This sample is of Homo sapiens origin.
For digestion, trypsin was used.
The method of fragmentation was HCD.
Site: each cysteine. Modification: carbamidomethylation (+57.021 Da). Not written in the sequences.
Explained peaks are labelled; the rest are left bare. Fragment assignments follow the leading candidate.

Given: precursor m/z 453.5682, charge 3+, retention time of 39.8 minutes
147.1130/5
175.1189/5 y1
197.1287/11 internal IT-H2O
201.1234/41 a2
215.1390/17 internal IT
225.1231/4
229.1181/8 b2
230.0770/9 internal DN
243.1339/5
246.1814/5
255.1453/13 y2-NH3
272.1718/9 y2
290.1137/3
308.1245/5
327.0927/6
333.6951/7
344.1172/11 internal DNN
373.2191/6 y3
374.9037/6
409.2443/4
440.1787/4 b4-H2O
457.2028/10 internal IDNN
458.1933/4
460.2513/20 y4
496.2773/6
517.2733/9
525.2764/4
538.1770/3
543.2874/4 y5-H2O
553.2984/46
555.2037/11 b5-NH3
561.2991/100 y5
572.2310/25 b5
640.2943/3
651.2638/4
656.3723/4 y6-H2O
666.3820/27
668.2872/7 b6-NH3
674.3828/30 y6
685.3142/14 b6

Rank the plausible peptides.
DIDNNLITSTPR (confidence 99%)

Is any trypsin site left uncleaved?
None.

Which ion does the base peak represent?
The peak at m/z 561.2991 is the ion y5, which here means the last 5 residues (TSTPR), charge 1+.